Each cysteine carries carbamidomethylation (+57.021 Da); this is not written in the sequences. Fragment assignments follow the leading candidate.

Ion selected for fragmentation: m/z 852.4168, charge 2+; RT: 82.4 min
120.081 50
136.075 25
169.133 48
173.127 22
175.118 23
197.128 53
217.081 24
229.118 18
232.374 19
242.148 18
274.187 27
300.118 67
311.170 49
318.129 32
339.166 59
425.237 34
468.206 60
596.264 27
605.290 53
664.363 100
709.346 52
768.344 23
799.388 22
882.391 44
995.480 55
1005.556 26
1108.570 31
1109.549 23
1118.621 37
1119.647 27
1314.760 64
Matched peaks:
605.290: y5
768.344: y6
882.391: y7
995.480: y8
1108.570: y9
339.166: b3
468.206: b4
596.264: b5
709.346: b6
311.170: a3
136.075: immonium Y
Candidates:
#1 [Gln->pyro-Glu]-QNIEQLLNYSQNEK | near certain
Molecular formula: C73H114N20O27
Calculated mass: 1702.8162 Da
Matched intensity: 39%
Bonds covered: 7 of 13
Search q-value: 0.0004
From protein: FAD/NAD(P)-binding domain-containing protein (ASPBRDRAFT_122481, A0A1L9UQ54)
Residues: 648-661
Organism: Aspergillus brasiliensis
Residues whose order the peaks leave open: Q1-I3, S10-K14
Looks chimeric with: TDTAPVIDLLPLGYSK, charge 2, m/z 851.97; its peaks: b2 217.081, b3 318.129, y6 664.363, y9 1005.556, y12 1314.760

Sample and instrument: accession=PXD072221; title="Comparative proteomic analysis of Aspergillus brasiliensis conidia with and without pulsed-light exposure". The sample originates from Aspergillus brasiliensis CBS 101740. The peptides come from proteins digested with trypsin. Mass spectrometer used: Q Exactive HF.